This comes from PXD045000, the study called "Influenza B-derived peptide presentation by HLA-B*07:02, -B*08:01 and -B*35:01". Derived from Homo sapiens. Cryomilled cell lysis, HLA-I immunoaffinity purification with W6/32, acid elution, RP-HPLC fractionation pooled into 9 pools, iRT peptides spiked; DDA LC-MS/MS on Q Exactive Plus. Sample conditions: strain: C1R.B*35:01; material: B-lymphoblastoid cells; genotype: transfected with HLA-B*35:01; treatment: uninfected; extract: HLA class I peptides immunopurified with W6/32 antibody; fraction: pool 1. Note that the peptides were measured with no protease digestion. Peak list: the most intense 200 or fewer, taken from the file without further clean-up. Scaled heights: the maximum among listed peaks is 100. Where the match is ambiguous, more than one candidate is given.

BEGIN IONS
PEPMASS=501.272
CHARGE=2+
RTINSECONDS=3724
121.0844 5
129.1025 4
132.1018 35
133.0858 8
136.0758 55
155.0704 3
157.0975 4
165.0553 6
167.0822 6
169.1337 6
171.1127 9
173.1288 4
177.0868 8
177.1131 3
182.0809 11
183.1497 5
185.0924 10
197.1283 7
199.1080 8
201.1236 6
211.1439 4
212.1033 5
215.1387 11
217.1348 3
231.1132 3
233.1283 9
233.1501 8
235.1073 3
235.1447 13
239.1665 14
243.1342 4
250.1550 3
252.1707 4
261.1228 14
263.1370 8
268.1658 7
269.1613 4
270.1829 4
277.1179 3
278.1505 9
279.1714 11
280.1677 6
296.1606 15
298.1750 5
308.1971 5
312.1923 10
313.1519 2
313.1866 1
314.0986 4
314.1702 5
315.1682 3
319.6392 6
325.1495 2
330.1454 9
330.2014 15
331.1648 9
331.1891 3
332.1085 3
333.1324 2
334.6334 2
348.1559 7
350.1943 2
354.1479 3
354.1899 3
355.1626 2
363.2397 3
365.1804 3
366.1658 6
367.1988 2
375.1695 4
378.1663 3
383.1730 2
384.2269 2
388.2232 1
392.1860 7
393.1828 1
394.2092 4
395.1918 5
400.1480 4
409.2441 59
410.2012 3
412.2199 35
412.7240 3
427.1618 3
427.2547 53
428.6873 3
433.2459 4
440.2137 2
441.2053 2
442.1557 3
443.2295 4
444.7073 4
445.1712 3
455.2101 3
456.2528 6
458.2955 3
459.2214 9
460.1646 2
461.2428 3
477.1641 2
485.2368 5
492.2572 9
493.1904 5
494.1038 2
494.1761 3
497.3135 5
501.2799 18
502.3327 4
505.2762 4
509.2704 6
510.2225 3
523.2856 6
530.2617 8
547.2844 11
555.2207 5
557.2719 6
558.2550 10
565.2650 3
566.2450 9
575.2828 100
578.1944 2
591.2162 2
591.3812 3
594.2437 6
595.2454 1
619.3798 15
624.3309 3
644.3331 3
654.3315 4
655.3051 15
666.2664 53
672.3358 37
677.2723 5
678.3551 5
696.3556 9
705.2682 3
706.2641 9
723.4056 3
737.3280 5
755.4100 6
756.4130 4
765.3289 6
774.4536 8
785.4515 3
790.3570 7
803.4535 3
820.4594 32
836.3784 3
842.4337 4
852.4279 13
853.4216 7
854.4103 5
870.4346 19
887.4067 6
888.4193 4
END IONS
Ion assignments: 132.1018 y1 +L | 233.1501 y2 +T | 330.2014 y3 +P | 427.2547 y4 +P | 261.1228 b2 +YP | 348.1559 b3 +S | 461.2428 b4 +I | 575.2828 b5 +N | 672.3358 b6 +P | 870.4346 b8 +PT | 215.1387 y2-18 | 312.1923 y3-18 | 409.2441 y4-18 | 523.2856 y5-18 | 723.4056 y7-18 | 820.4594 y8-18 | 330.1454 b3-18 | 443.2295 b4-18 | 557.2719 b5-18 | 558.2550 b5-17 | 654.3315 b6-18 | 655.3051 b6-17 | 852.4279 b8-18 | 233.1283 a2 | 433.2459 a4 | 547.2844 a5 | 157.0975 int PS-28 | 167.0822 int PS-18 | 171.1127 int PT-28 | 173.1288 int SI-28 | 185.0924 int PS | 199.1080 int PT | 201.1236 int SI | 212.1033 int NP | 278.1505 int PPT-18 | 280.1677 int PSI-18 | 296.1606 int PPT | 298.1750 int PSI | 315.1682 int SIN | 410.2012 int NPPT | 412.2199 int PSIN | 509.2704 int PSINP | 136.0758 Imm-Y
Proposed peptide: YPSINPPTL
Confidence: 99%
Not ruled out: n/a
Calculated mass: 1000.5229 Da
Explained intensity: 54%
Bonds covered: 7 of 8
Protein match: CCR4-NOT transcription complex subunit 9 (CNOT9, Q92600)
Order not fixed by the main ion series: Y1-P2